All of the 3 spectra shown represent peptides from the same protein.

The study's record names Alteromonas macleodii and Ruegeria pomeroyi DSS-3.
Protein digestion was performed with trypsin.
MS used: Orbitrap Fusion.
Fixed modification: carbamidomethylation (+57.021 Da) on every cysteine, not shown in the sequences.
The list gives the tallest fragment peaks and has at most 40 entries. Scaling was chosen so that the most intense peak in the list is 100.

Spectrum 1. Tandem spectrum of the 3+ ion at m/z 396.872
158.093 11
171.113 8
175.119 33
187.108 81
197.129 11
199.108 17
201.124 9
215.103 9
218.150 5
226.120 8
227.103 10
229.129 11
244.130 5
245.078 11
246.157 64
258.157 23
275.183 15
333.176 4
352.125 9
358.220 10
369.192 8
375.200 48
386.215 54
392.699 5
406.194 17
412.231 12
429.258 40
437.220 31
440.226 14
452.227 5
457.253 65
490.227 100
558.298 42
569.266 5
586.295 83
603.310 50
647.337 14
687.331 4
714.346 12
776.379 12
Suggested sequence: RTQAEIDEAR (confidence 0.90)
Peaks accounted for: y1 at 175.119; y2 at 246.157; y3 at 375.200; y4 at 490.227; y5 at 603.310; b2 at 258.157; b3 at 386.215; b4 at 457.253; b4(2+) at 229.129; b5 at 586.295; y1-17 at 158.093; y6-18 at 714.346; b3-17 at 369.192; b4-17 at 440.226; b5-17 at 569.266; a3 at 358.220; a4 at 429.258; a5 at 558.298; int. DE at 245.078

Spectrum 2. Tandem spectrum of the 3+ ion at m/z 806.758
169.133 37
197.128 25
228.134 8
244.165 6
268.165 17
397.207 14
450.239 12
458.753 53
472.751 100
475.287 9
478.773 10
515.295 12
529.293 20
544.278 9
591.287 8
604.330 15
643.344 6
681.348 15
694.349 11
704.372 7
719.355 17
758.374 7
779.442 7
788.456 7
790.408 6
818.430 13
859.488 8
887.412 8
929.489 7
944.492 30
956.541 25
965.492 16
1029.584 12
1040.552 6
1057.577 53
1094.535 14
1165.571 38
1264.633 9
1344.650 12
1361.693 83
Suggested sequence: KGPAPENLHIPVAEFVDENTIK (confidence 0.99)
Peaks accounted for: y4 at 475.287; y5 at 604.330; y6 at 719.355; y7 at 818.430; y8 at 965.492; y9 at 1094.535; y10 at 1165.571; y11 at 1264.633; y12 at 1361.693; y12(2+) at 681.348; b7 at 694.349; b9 at 944.492; b9(2+) at 472.751; b10 at 1057.577; b10(2+) at 529.293; b8-17 at 790.408; b10-17 at 1040.552; a10 at 1029.584; int. PV-28 at 169.133; int. PV at 197.128; int. NL at 228.134; int. PVA at 268.165; int. PVAE at 397.207; int. PVAEF at 544.278; int. PENLH at 591.287; int. PVAEFV at 643.344; int. PENLHI at 704.372

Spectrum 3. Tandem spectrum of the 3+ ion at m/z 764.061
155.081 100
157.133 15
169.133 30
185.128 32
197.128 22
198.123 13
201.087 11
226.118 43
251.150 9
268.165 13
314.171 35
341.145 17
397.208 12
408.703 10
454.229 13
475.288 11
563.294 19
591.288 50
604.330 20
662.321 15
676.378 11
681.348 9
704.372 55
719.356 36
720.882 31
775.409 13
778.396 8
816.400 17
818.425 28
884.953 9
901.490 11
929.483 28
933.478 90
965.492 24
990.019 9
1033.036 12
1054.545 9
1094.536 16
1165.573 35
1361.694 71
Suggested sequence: GPAPENLHIPVAEFVDENTIK (confidence 0.99)
Peaks accounted for: y4 at 475.288; y5 at 604.330; y6 at 719.356; y7 at 818.425; y8 at 965.492; y9 at 1094.536; y10 at 1165.573; y12 at 1361.694; y12(2+) at 681.348; y18(2+) at 1033.036; b2 at 155.081; b3 at 226.118; b8 at 816.400; b8(2+) at 408.703; b9 at 929.483; a3 at 198.123; a9 at 901.490; int. PV-28 at 169.133; int. PV at 197.128; int. AE at 201.087; int. LH at 251.150; int. PVA at 268.165; int. PEN at 341.145; int. PVAE at 397.208; int. PENL at 454.229; int. PENLH at 591.288; int. PENLHI at 704.372

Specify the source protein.
Ubiquinol-cytochrome c reductase iron-sulfur subunit (petA, Q5LX56, Ruegeria pomeroyi).

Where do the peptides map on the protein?
RTQAEIDEAR (77-86), KGPAPENLHIPVAEFVDENTIK (164-185), GPAPENLHIPVAEFVDENTIK (165-185).

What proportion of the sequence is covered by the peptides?
Coverage: 32 of 187 residues, 17%.